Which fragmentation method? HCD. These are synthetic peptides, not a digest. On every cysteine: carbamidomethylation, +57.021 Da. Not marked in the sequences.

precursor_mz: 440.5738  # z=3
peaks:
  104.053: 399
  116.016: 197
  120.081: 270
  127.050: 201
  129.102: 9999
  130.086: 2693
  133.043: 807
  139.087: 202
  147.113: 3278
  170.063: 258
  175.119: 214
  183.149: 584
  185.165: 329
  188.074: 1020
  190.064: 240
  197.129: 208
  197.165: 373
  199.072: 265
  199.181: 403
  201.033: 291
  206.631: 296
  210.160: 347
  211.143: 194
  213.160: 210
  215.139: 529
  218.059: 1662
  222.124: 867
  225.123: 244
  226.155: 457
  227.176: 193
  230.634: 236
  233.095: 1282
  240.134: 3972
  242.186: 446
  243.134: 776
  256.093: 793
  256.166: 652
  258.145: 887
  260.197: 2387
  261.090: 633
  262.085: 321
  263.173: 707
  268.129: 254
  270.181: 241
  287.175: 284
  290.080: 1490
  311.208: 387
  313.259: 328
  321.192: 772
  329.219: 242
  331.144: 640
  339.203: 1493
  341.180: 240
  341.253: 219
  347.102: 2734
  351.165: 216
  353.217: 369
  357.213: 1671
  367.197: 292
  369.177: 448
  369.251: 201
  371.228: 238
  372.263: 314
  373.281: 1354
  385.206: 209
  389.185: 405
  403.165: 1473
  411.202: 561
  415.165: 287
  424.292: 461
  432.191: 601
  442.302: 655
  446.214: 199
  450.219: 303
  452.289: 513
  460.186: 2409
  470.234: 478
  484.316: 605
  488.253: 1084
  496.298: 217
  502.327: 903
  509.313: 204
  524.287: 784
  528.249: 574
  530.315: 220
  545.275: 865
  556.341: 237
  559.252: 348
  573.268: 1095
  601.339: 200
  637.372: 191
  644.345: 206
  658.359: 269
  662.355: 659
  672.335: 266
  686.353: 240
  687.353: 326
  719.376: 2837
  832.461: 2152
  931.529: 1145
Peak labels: y1 +K (147.113), y2 +L (260.197), y3 +L (373.281), y4 +E (502.327), y5 +C (662.355), y6 +G (719.376), y7 +L (832.461), y8 +V (931.529), y9 2+ +K (530.315), b2 +ME (261.090), b3 +K (389.185), b4 +V (488.253), b5 +L (601.339), b6 +G (658.359), y1-H2O (129.102), y1-NH3 (130.086), y2-H2O (242.186), y4-H2O (484.316), y5-H2O (644.345), a2 (233.095), int(VLG) (270.181), int(LGC) (331.144), int(EKV-H2O) (339.203), int(KVL) (341.253), int(GCE) (347.102), int(EKV) (357.213), int(CEL) (403.165), int(LGCE) (460.186), M immonium (104.053), C(cam) immonium (133.043)
Potential peptides: {"MEKVLGCELLK": "99%"}
Mods: only the fixed ones; Molecular formula: C57H102N14O17S2; Precursor error: +0.5 ppm; Matched intensity: 57%; Observed mass: 1318.700 Da; Order not shown by the fragments: M1-E2